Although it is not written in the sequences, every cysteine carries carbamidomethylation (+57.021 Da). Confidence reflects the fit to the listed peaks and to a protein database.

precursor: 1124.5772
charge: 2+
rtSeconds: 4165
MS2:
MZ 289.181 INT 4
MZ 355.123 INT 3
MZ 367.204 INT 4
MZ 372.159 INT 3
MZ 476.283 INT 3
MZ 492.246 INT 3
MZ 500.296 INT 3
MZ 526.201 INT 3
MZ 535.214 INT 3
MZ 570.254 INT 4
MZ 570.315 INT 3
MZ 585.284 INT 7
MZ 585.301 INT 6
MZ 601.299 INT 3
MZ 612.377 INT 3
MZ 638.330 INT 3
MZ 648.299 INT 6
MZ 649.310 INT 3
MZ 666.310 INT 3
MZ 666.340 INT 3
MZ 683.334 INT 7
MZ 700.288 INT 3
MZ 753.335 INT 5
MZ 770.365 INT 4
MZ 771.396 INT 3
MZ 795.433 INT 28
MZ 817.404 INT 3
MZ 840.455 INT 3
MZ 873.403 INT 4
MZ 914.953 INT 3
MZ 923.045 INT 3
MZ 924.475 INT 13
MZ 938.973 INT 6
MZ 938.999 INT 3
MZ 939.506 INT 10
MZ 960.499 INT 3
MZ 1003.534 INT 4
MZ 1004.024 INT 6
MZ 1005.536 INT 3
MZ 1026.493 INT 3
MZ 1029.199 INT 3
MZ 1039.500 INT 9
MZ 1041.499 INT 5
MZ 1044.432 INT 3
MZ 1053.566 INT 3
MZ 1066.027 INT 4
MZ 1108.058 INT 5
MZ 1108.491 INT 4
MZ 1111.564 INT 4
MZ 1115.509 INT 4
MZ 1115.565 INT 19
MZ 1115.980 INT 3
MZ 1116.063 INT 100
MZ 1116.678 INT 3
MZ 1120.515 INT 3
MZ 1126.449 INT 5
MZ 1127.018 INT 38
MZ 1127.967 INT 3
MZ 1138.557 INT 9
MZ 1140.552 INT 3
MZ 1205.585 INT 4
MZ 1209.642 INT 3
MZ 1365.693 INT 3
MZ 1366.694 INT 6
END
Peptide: QNEPTLSIQVVDEPLHCLR
Reliability: 0.65
Other contenders: QNEPTLSLQVVDEPLHCLR (confidence 0.35)
These differ only by I and L, which have the same mass.
Observed mass: 2247.140 Da
Peak identities (first sequence):
mz,ion
355.12,b3-17
570.25,b5
585.30,y4
666.31,b6-17
683.33,b6
753.34,b7-17
770.37,b7
795.43,y6
924.48,y7
939.00,y16(2+)
1003.53,y17(2+)
1039.50,y8
1115.57,parent-18(2+)
1116.06,parent-17(2+)
1138.56,y9
1209.64,b11
1365.69,y11
1366.69,y11 13C

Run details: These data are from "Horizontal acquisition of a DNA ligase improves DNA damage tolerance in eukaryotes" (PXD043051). The sample is from Adineta vaga. The protease used was trypsin. The experiment used timsTOF Pro as its mass spectrometer.